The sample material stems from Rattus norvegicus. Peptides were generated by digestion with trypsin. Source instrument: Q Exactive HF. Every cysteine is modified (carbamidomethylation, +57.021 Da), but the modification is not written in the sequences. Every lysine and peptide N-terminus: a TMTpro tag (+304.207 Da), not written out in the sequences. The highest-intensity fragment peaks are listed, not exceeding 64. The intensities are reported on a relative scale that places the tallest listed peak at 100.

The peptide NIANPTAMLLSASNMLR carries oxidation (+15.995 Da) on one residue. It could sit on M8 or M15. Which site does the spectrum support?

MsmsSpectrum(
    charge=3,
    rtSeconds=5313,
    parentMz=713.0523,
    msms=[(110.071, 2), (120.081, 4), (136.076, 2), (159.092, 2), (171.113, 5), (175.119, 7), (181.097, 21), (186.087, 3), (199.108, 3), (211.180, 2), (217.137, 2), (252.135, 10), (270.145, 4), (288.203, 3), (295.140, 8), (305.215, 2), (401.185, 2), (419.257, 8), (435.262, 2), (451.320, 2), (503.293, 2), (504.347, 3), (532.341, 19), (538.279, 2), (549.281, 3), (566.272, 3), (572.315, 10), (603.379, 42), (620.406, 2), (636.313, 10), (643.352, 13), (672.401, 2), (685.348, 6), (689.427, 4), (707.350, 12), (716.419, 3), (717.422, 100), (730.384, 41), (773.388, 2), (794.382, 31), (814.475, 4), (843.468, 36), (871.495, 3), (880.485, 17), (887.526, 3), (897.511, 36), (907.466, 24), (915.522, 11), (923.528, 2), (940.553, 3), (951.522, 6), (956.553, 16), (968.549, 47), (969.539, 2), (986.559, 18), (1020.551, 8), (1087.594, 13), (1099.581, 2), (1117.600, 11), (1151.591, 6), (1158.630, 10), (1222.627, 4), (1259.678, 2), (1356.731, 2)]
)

Fits M15, not M8: y(6) at 707.350, y(7) at 794.382 and y(8) at 907.466. The answer is M15, corresponding to NIANPTAMLLSASNM[Oxidation]LR.

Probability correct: 0.99
Explained peaks: b(4) 717.422 | b(7)-H2O 968.549 | b(3) 603.379 | y(7)-CH4SO 730.384 | b(6)-H2O 897.511 | y(8)-CH4SO 843.468 | y(7) 794.382 | y(8) 907.466 | internal-PT-H2O 181.097 | b(2) 532.341 | b(7) 986.559 | y(9)-CH4SO 956.553 | y(6)-CH4SO 643.352 | y(10)-CH4SO 1087.594 | y(6) 707.350 | b(6) 915.522 | b(8) 1117.600 | internal-PTA-H2O 252.135 | y(5) 636.313 | y(5)-CH4SO 572.315 | y(11)-CH4SO 1158.630 | b(1) 419.257 | y(9) 1020.551 | y(1) 175.119 | y(10) 1151.591 | internal-PT-CO 171.113 | internal-PTA 270.145 | a(4) 689.427 | y(11) 1222.627 | b(5) 814.475 | a(2) 504.347 | y(4) 549.281 | internal-AN 186.087 | internal-PT 199.108 | a(6) 887.526 | y(2) 288.203 | internal-PTAM 401.185 | y(13)-CH4SO 1356.731 | b(7)-NH3 969.539 | y(12)-CH4SO 1259.678 | tag ion 305.215 | b(8)-H2O 1099.581